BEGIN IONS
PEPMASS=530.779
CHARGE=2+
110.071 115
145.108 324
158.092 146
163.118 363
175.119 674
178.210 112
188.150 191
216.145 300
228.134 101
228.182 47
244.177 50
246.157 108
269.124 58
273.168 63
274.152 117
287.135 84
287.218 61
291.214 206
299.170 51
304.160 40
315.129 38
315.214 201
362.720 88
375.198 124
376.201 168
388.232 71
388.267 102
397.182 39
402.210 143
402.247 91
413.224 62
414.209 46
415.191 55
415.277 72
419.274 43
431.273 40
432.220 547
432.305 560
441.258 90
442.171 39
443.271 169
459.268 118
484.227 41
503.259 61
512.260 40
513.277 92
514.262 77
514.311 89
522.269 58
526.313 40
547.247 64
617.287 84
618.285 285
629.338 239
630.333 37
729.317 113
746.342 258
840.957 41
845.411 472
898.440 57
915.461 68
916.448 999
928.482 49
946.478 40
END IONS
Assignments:
  175.119 y1
  304.160 y2
  432.220 y3
  547.247 y4
  618.285 y5
  746.342 y6
  845.411 y7
  216.145 b1
  315.214 b2
  443.271 b3
  514.311 b4
  629.338 b5
  158.092 y1-17
  287.135 y2-17
  414.209 y3-18
  415.191 y3-17
  729.317 y6-17
  188.150 a1
  287.218 a2
  415.277 a3
  522.269 parent-17^2+
  228.134 internal VQ
  299.170 internal VQA
  315.129 internal QAD
  145.108 tag ion
Best match: [iTRAQ4plex]-AVQADQER
Match confidence: confident, 99%
Next best: nothing close
Elemental formula: C40[13C]3H73N14[15N]O16
Theoretical neutral mass: 1059.5431 Da
Matched intensity: 50%
Bond coverage: 7 of 7
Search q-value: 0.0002
Protein match: Leucine-rich repeat-containing protein 59 (Lrrc59, Q922Q8)
Location: 150-157
Species: Mus musculus
Residues the ladder does not order: none

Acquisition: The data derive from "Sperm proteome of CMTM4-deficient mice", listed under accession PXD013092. Material from Mus musculus was analysed. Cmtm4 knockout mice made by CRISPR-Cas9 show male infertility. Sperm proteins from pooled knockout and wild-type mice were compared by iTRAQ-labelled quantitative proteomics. Conditions of this sample: material: sperm; itraq mix: Cmtm4 knockout and wild type. Digestion protease: trypsin. Acquisition instrument: Q Exactive.